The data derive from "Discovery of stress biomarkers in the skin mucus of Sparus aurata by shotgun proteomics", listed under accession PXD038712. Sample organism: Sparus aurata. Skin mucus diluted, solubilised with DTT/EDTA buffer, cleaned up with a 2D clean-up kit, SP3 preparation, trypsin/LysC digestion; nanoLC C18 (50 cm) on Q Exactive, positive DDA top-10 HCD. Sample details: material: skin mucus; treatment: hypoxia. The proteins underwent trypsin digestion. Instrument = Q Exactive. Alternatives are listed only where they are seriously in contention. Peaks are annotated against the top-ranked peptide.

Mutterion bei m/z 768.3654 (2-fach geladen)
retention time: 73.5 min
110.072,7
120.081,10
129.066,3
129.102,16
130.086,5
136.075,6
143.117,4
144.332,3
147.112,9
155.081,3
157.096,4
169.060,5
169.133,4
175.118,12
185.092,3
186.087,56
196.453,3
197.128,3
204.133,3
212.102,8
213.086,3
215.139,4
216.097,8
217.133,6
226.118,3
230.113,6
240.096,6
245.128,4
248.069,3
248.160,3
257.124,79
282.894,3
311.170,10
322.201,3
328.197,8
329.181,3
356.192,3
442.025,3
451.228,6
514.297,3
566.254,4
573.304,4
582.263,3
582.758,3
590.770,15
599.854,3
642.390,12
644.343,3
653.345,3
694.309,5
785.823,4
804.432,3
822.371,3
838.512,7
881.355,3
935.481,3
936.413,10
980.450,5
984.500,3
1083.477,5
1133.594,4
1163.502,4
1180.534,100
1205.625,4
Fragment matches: 1180.534 = y9; 257.124 = b3; 186.087 = b2; 590.770 = y9++; 175.118 = y1; 936.413 = y7; 120.081 = Imm-F; 328.197 = a4; 240.096 = b3-NH3; 217.133 = int(PF-CO); 451.228 = y3; 1083.477 = y8; 169.060 = b2-NH3; 694.309 = y5; 245.128 = int(PF); 169.133 = int(VP-CO); 566.254 = y4; 1163.502 = y9-NH3; 822.371 = y6; 197.128 = int(VP); 582.263 = y9-NH3++; 356.192 = b4
Candidate sequences: {"ANAVPFNQQDFER": 0.99}
Chemical formula: C67H98N20O22
Monoisotopic mass: 1534.7165 Da
Error: -0.1 ppm
Explained intensity: 64%
Backbone bonds with an ion: 10 of 12
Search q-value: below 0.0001
Neutral mass: 1534.716 Da